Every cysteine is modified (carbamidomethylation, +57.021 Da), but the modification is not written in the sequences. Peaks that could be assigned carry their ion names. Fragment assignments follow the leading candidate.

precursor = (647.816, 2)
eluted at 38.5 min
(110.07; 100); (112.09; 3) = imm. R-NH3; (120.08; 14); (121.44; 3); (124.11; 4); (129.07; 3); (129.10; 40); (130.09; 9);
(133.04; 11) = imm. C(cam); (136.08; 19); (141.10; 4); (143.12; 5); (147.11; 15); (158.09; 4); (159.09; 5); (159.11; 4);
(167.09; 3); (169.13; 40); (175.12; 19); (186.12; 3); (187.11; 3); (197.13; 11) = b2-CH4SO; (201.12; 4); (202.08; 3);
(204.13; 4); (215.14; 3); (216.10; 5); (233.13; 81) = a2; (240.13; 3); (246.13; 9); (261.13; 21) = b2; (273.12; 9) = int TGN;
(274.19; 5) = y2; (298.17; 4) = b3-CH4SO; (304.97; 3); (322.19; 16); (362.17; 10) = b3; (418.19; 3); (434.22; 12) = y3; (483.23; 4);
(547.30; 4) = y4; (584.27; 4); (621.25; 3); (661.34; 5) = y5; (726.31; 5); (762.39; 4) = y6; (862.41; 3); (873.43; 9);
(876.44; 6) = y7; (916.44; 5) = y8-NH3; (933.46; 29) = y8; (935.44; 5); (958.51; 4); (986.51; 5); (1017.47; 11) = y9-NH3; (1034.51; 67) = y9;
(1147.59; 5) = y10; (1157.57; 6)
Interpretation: M[+15.9949]ITGNTNICRV [0.99]
Modified residues: oxidation on M1 | Chemical formula: C51H91N17O18S2 | Calculated mass: 1293.6169 Da | Explained intensity: 43% | Source protein: Beta-glucuronidase (DPMN_007002, A0A9D4MWH5) | Location: 629-639 | Precursor neutral mass: 1293.617 Da

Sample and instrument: The sample under study is from Dreissena polymorpha. The peptides come from proteins digested with trypsin. Source instrument: Q Exactive HF.